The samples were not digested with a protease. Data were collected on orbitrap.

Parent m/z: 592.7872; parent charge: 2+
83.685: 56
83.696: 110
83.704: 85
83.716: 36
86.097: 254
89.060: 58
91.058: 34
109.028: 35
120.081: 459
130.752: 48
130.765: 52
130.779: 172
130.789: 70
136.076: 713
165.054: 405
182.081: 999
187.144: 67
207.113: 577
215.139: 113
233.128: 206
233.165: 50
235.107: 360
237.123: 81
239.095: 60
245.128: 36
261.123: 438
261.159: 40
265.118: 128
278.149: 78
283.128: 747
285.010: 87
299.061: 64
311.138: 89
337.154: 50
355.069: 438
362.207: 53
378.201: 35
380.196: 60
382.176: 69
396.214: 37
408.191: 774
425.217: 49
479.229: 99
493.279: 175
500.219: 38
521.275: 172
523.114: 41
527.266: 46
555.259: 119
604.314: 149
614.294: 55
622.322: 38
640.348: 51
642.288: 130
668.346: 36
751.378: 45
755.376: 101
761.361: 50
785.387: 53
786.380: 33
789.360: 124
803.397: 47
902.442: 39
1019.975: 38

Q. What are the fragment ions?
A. 182.081: y1 | 283.128: y2 | 396.214: y3 | 803.397: y6 | 235.107: b2 | 382.176: b3 | 479.229: b4 | 642.288: b5 | 789.360: b6 | 902.442: b7 | 265.118: y2-H2O | 378.201: y3-H2O | 785.387: y6-H2O | 207.113: a2 | 614.294: a5 | 761.361: a6 | 187.144: IT-CO internal | 215.139: IT internal | 233.128: PY-CO internal | 233.165: FI-CO internal | 245.128: FP internal | 261.123: PY internal | 261.159: FI internal | 311.138: YF internal | 362.207: FIT internal | 408.191: YFP internal | 521.275: PYFI internal | 555.259: FPYF internal | 622.322: PYFIT internal | 86.097: Imm-L/I | 120.081: Imm-F | 136.076: Imm-Y

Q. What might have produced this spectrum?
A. AYFPYFITY
Conf.: confident

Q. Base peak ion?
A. m/z 182.081 is labelled y1, which refers to the last residue (Y), charge 1+.

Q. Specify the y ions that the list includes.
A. y1, y2, y3 and y6.